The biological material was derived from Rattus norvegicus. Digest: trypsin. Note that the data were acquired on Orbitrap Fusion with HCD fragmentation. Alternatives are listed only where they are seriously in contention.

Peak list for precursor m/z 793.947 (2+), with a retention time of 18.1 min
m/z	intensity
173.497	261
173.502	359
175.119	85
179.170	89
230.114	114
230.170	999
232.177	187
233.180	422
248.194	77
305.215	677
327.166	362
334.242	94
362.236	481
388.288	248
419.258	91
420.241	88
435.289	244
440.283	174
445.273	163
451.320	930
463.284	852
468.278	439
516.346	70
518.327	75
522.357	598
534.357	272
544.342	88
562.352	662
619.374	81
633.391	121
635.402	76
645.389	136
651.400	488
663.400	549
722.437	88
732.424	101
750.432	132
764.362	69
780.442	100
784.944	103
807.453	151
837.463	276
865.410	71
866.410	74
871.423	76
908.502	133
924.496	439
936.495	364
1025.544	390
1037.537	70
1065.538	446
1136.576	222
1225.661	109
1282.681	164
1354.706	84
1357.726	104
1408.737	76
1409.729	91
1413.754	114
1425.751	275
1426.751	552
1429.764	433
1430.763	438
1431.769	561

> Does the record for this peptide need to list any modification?
Yes, record a TMTpro tag on the N-terminus and a TMTpro tag on K10.

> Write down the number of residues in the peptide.
A total of 10 residues.

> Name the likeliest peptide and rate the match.
[+304.2071]-GTVTSGEEAK[+304.2071]
Confidence: high

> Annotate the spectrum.
305.215 = whole tag | 334.242 = a1 | 362.236 = b1 | 435.289 = a2 | 445.273 = b2-H2O | 451.320 = y1 | 463.284 = b2 | 522.357 = y2 | 534.357 = a3 | 544.342 = b3-H2O | 562.352 = b3 | 633.391 = y3-H2O | 635.402 = a4 | 645.389 = b4-H2O | 651.400 = y3 | 663.400 = b4 | 722.437 = a5 | 732.424 = b5-H2O | 750.432 = b5 | 780.442 = y4 | 784.944 = prec-H2O++ | 807.453 = b6 | 837.463 = y5 | 908.502 = a7 | 924.496 = y6 | 936.495 = b7 | 1025.544 = y7 | 1037.537 = a8 | 1065.538 = b8 | 1136.576 = b9 | 1225.661 = y9

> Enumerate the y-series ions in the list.
y1, y2, y3, y4, y5, y6, y7 and y9.

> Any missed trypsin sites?
No, none.

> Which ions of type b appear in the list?
b1, b2, b3, b4, b5, b6, b7, b8 and b9.

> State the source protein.
Chromodomain helicase DNA binding protein 2 (Chd2, A0A0G2KA92), residues 1342 to 1351.